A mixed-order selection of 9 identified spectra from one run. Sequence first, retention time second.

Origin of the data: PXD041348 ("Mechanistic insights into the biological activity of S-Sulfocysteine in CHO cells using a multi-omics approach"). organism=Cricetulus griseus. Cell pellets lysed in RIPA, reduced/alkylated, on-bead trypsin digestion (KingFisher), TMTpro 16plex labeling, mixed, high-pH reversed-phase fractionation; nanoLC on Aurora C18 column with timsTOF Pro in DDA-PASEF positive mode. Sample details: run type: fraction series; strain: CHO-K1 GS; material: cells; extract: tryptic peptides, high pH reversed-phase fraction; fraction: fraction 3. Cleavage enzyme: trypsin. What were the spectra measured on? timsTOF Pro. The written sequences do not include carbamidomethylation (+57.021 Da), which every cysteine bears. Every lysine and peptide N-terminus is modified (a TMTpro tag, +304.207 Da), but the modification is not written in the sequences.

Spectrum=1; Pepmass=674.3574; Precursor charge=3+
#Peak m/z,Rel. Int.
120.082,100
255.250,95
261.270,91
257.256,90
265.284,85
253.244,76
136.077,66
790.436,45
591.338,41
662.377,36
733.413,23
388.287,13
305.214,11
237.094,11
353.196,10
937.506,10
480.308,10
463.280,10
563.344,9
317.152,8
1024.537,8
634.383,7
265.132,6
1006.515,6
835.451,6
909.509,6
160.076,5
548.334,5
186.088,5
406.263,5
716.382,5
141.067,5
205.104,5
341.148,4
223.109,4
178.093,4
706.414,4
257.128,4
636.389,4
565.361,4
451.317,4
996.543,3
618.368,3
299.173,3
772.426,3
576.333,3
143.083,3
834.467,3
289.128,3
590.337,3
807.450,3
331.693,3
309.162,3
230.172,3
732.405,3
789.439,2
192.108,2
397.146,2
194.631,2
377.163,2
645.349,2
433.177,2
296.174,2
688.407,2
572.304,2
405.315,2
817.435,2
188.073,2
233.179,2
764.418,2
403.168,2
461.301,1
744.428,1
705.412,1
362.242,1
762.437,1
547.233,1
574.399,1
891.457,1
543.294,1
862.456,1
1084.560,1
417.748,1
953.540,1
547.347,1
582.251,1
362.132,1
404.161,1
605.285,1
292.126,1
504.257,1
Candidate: TGQASGSLYTDANK [good]
Matched peaks:
  451.317 y1 +K
  565.361 y2 +N
  636.389 y3 +A
  406.263 b1 +T
  463.280 b2 +G
  591.338 b3 +Q
  662.377 b4 +A
  547.347 y2-H2O
  548.334 y2-NH3
  733.413 y4-H2O
  834.467 y5-H2O
  835.451 y5-NH3
  645.349 b4-NH3
  563.344 a3
  634.383 a4
  136.077 imm. Y
  305.214 cleaved tag
RT: 82.2 min

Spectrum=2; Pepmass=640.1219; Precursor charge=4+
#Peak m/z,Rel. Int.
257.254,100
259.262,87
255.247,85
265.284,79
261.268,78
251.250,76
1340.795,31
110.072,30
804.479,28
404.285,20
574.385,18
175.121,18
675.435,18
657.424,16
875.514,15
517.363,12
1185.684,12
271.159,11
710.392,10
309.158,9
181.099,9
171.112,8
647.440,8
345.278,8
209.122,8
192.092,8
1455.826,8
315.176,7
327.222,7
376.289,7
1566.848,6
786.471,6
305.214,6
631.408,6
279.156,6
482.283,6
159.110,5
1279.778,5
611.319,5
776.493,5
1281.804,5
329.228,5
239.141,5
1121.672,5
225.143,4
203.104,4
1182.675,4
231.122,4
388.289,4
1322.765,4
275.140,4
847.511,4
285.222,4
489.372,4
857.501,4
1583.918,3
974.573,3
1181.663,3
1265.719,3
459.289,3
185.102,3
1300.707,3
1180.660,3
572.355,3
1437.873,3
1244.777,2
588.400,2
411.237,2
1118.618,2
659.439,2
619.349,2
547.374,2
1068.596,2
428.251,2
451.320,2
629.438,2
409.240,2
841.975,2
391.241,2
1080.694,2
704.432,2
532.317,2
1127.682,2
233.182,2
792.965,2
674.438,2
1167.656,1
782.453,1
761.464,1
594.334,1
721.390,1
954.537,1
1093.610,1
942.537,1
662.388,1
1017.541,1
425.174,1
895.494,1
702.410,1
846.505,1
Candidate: VLGTEAVQDPTKVEAHVR [firm]
Matched peaks:
  175.121 y1 +R
  482.283 y4 +AHV
  611.319 y5 +E
  710.392 y6 +V
  1340.795 y9 +PTK
  1455.826 y10 +D
  841.975 y12++ +VQ
  404.285 b1 +V
  517.363 b2 +L
  574.385 b3 +G
  675.435 b4 +T
  804.479 b5 +E
  875.514 b6 +A
  974.573 b7 +V
  1322.765 y9-H2O
  662.388 y9-NH3++
  1566.848 y11-NH3
  1068.596 y17-H2O++
  657.424 b4-H2O
  786.471 b5-H2O
  857.501 b6-H2O
  376.289 a1
  489.372 a2
  647.440 a4
  631.408 int(PTK)
  110.072 imm. H
  305.214 cleaved tag
RT: 91.5 min

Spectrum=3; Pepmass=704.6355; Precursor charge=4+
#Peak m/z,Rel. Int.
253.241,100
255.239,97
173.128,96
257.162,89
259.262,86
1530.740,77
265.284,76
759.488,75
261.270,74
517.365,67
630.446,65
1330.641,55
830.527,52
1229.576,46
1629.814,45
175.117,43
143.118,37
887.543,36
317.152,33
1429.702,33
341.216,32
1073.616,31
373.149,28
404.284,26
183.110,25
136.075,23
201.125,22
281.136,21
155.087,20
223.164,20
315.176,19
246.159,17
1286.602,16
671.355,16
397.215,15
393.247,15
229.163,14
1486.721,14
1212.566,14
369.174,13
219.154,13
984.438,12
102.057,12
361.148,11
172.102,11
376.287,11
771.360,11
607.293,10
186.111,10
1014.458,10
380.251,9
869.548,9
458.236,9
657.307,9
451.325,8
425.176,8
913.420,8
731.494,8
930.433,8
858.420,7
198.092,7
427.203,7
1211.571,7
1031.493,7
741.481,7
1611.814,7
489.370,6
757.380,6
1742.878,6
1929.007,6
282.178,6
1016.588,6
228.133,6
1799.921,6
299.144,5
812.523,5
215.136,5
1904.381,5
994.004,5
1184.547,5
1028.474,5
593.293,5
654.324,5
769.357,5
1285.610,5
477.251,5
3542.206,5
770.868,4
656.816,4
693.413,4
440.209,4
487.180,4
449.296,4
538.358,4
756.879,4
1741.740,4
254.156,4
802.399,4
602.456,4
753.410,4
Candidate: VLLEAGEGLVTVTPTTGSDGRPDAR [firm]
Matched peaks:
  175.117 y1 +R
  246.159 y2 +A
  458.236 y4 +PD
  671.355 y6 +GR
  930.433 y9 +GSD
  1031.493 y10 +T
  1229.576 y12 +PT
  1330.641 y13 +T
  1429.702 y14 +V
  1530.740 y15 +T
  1629.814 y16 +V
  1742.878 y17 +L
  1799.921 y18 +G
  404.284 b1 +V
  517.365 b2 +L
  630.446 b3 +L
  759.488 b4 +E
  830.527 b5 +A
  887.543 b6 +G
  1016.588 b7 +E
  1073.616 b8 +G
  654.324 y6-NH3
  769.357 y7-NH3
  913.420 y9-NH3
  1014.458 y10-NH3
  1211.571 y12-H2O
  1212.566 y12-NH3
  656.816 y13-H2O++
  657.307 y13-NH3++
  756.879 y15-H2O++
  757.380 y15-NH3++
  1611.814 y16-H2O
  741.481 b4-H2O
  812.523 b5-H2O
  869.548 b6-H2O
  376.287 a1
  489.370 a2
  602.456 a3
  731.494 a4
RT: 131.0 min

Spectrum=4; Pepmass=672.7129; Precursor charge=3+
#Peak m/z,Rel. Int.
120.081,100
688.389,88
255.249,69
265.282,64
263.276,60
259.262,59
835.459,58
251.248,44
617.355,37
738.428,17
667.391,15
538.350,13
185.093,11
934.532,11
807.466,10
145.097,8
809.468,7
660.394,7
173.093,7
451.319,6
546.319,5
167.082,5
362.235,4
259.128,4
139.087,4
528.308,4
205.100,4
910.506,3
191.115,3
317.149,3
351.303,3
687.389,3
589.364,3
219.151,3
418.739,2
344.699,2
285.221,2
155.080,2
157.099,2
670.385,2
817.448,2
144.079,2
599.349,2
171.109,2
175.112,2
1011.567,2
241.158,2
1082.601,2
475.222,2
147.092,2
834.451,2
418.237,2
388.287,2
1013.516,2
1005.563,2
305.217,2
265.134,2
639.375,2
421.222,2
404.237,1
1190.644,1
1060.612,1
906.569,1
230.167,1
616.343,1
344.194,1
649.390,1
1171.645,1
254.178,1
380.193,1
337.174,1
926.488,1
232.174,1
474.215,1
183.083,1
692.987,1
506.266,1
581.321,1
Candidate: GPSAAFVATTAAESK [firm]
Matched peaks:
  451.319 y1 +K
  538.350 y2 +S
  667.391 y3 +E
  738.428 y4 +A
  809.468 y5 +A
  910.506 y6 +T
  1011.567 y7 +T
  1082.601 y8 +A
  362.235 b1 +G
  546.319 b3 +PS
  617.355 b4 +A
  688.389 b5 +A
  835.459 b6 +F
  934.532 b7 +V
  1005.563 b8 +A
  528.308 b3-H2O
  599.349 b4-H2O
  670.385 b5-H2O
  817.448 b6-H2O
  589.364 a4
  660.394 a5
  807.466 a6
  145.097 int(AT-CO)
  155.080 int(AT-H2O)
  167.082 int(PS-H2O)
  173.093 int(AT)
  185.093 int(PS)
  120.081 imm. F
RT: 101.7 min

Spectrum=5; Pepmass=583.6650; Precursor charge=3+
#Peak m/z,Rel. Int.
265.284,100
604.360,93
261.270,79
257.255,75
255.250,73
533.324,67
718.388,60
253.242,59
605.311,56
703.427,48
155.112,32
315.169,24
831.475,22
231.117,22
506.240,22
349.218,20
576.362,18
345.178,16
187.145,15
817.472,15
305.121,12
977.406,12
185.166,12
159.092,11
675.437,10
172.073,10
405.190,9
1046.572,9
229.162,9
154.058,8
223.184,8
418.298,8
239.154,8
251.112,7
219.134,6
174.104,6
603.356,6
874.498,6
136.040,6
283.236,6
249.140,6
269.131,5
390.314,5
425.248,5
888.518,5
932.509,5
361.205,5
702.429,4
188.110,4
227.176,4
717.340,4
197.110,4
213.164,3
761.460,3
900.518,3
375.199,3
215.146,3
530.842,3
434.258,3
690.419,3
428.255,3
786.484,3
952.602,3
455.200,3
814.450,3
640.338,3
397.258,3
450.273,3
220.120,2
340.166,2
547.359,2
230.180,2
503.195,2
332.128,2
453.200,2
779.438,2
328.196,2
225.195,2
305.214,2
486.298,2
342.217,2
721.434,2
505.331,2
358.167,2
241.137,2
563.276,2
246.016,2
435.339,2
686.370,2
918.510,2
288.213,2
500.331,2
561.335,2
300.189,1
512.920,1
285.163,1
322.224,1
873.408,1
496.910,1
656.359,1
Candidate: LDAVNTLLVMAER [firm]
Matched peaks:
  375.199 y3 +AER
  506.240 y4 +M
  605.311 y5 +V
  718.388 y6 +L
  831.475 y7 +L
  932.509 y8 +T
  1046.572 y9 +N
  418.298 b1 +L
  533.324 b2 +D
  604.360 b3 +A
  703.427 b4 +V
  817.472 b5 +N
  918.510 b6 +T
  358.167 y3-NH3
  814.450 y7-NH3
  900.518 b6-H2O
  505.331 a2
  576.362 a3
  675.437 a4
  332.128 int(MAE)
  305.214 cleaved tag
RT: 164.4 min

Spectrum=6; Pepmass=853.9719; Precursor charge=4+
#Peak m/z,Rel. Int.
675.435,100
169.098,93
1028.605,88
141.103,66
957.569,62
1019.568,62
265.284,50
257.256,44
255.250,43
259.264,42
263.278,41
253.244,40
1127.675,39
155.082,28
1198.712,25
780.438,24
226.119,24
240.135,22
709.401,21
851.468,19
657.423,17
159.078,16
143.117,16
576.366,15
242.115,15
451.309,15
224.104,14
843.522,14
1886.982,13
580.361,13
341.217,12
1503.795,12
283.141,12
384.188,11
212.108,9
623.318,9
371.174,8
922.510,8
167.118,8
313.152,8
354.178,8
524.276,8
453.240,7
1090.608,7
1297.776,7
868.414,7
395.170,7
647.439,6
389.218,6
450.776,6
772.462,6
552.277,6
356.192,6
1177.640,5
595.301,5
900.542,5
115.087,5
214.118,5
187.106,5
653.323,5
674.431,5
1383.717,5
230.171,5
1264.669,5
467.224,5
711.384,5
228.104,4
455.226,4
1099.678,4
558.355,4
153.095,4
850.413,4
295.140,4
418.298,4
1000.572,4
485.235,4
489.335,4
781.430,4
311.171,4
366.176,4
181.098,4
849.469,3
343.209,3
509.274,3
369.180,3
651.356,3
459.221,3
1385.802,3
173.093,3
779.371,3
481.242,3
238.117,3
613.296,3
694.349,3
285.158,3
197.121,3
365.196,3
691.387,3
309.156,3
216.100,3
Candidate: LASVPAGGAVAVSAAPGSAAPAASSAPAAAEEK [firm]
Matched peaks:
  580.361 y2 +EK
  709.401 y3 +E
  780.438 y4 +A
  851.468 y5 +A
  922.510 y6 +A
  1019.568 y7 +P
  1090.608 y8 +A
  1177.640 y9 +S
  1264.669 y10 +S
  1503.795 y13 +PAA
  1886.982 y18
  418.298 b1 +L
  489.335 b2 +A
  576.366 b3 +S
  675.435 b4 +V
  843.522 b6 +PA
  900.542 b7 +G
  957.569 b8 +G
  1028.605 b9 +A
  1127.675 b10 +V
  1198.712 b11 +A
  1297.776 b12 +V
  691.387 y3-H2O
  558.355 b3-H2O
  657.423 b4-H2O
  647.439 a4
  1099.678 a10
  849.469 precursor-H2O++++
  141.103 int(PA-CO)
  155.082 int(PG)
  159.078 int(AS)
  169.098 int(PA)
  187.106 int(SV)
  214.118 int(AAA)
  224.104 int(PGS-H2O)
  226.119 int(PAG)
  240.135 int(AAP)
  242.115 int(PGS)
  283.141 int(PAGG)
  285.158 int(GGAV)
  311.171 int(AAPA)
  313.152 int(APGS)
  341.217 int(AVAV)
  354.178 int(PAGGA)
  384.188 int(PGSAA)
  481.242 int(PGSAAP)
  485.235 int(PAASSA)
RT: 114.4 min

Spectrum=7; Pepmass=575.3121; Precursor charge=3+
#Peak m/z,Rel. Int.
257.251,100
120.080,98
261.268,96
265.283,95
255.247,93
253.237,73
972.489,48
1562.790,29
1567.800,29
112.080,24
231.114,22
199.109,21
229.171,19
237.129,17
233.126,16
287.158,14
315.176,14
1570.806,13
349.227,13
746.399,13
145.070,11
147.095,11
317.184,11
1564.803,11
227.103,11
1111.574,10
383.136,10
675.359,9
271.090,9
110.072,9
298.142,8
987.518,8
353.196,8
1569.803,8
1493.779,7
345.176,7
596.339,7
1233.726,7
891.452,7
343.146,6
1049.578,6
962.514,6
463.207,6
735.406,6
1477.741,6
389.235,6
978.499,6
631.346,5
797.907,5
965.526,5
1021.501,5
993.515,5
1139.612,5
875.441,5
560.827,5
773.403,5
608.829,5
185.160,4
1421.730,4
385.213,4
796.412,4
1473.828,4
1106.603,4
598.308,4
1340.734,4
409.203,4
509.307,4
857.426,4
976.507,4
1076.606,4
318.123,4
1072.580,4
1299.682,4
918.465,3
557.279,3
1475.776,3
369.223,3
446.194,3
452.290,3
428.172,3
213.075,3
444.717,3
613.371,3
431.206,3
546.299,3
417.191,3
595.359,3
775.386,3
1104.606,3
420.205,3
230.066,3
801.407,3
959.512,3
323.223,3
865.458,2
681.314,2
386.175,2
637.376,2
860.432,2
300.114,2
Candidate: FGSRPEAVIQCR [firm]
Matched peaks:
  463.207 y3 +QCR
  675.359 y5 +VI
  746.399 y6 +A
  875.441 y7 +E
  972.489 y8 +P
  452.290 b1 +F
  509.307 b2 +G
  596.339 b3 +S
  1049.578 b7
  318.123 y2-NH3
  857.426 y7-H2O
  1111.574 y9-NH3
  735.406 b4-NH3
  120.080 imm. F
RT: 73.6 min

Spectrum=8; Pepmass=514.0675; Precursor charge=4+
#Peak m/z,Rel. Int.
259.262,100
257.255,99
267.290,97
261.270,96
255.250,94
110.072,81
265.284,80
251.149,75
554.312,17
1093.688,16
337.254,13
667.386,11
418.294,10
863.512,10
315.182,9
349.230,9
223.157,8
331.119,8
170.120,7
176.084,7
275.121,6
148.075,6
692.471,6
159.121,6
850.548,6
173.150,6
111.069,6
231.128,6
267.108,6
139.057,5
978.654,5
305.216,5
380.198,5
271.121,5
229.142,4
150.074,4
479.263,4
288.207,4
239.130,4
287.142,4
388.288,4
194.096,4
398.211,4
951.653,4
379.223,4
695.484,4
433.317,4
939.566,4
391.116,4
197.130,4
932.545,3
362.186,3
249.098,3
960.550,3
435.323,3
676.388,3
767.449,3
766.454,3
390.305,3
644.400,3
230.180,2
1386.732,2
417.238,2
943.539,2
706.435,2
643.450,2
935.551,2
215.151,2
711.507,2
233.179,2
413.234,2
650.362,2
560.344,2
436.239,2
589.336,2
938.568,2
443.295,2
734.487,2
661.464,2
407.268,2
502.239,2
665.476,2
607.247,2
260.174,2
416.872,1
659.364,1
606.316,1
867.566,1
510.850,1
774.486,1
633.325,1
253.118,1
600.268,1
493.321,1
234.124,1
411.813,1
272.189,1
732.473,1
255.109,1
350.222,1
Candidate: LKQDPPVIHELR [firm]
Matched peaks:
  288.207 y2 +LR
  417.238 y3 +E
  554.312 y4 +H
  667.386 y5 +I
  766.454 y6 +V
  863.512 y7 +P
  960.550 y8 +P
  418.294 b1 +L
  978.654 b3 +KQ
  1093.688 b4 +D
  644.400 b6++ +PP
  650.362 y5-NH3
  943.539 y8-NH3
  390.305 a1
  110.072 imm. H
  305.216 cleaved tag
RT: 85.8 min

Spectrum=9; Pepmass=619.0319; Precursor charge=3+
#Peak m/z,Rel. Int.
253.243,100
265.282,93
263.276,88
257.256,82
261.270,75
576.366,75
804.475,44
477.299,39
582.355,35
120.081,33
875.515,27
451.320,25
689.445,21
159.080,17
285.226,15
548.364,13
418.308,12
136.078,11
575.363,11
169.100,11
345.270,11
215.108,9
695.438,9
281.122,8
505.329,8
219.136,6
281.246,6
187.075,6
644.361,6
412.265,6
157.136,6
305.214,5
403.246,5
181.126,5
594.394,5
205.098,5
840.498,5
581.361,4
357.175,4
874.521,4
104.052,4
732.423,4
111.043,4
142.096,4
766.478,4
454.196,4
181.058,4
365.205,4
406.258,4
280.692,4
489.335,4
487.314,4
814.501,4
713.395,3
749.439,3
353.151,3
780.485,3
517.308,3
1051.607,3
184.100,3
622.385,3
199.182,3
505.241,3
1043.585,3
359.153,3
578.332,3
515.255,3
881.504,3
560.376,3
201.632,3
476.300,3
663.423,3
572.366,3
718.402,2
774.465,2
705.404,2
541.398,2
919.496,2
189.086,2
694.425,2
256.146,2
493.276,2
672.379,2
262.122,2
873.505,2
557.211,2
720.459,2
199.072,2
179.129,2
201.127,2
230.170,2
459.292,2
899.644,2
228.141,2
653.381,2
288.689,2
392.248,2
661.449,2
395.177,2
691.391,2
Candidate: TAVLDAVDALMK [firm]
Matched peaks:
  451.320 y1 +K
  582.355 y2 +M
  695.438 y3 +L
  766.478 y4 +A
  881.504 y5 +D
  1051.607 y7 +AV
  406.258 b1 +T
  477.299 b2 +A
  576.366 b3 +V
  689.445 b4 +L
  804.475 b5 +D
  875.515 b6 +A
  517.308 y7-H2O++
  459.292 b2-H2O
  548.364 a3
  661.449 a4
  357.175 int(AVDA)
  104.052 imm. M
  305.214 cleaved tag
RT: 164.6 min